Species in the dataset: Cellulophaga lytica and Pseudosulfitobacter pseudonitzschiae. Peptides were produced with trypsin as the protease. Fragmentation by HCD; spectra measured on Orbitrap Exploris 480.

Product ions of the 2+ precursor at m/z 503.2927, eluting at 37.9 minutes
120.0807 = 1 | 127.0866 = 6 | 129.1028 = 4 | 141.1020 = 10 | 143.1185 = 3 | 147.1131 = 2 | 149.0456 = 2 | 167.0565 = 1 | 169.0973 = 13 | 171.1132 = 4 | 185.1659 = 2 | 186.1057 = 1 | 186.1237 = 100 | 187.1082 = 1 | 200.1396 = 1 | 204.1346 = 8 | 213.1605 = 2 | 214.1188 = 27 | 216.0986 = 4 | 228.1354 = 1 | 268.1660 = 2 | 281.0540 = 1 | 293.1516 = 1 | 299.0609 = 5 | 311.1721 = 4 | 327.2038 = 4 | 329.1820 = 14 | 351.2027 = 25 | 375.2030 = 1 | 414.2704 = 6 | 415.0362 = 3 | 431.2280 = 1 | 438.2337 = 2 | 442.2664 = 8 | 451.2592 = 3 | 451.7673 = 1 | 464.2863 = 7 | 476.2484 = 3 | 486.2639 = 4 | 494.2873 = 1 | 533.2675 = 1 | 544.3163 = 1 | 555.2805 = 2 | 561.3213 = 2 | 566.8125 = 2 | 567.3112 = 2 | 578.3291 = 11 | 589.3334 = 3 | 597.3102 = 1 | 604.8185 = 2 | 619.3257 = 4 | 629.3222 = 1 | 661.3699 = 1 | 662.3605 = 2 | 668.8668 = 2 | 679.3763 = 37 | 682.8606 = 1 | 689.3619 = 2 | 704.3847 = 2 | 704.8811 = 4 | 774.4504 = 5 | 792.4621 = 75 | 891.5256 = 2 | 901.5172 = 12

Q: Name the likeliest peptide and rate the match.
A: NVLTNIFGK
Est. probability: 0.99

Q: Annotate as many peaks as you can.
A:
- 120.0807: imm F
- 129.1028: y1-H2O
- 147.1131: y1
- 185.1659: internal VL-CO
- 186.1237: a2
- 187.1082: y2-NH3
- 200.1396: internal NI-CO
- 204.1346: y2
- 213.1605: internal VL
- 214.1188: b2
- 216.0986: internal TN
- 228.1354: internal NI
- 311.1721: internal LTN-H2O
- 327.2038: b3
- 329.1820: internal LTN
- 351.2027: y3
- 375.2030: internal NIF
- 442.2664: internal LTNI
- 464.2863: y4
- 476.2484: internal TNIF
- 494.2873: prec-H2O²⁺
- 578.3291: y5
- 661.3699: y6-H2O
- 679.3763: y6
- 774.4504: y7-H2O
- 792.4621: y7
- 891.5256: y8

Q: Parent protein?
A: oxoglutarate dehydrogenase (succinyl-transferring) (Celly_1820, F0RC09, Cellulophaga lytica), residues 245 to 253.

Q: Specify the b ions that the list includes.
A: b2 and b3.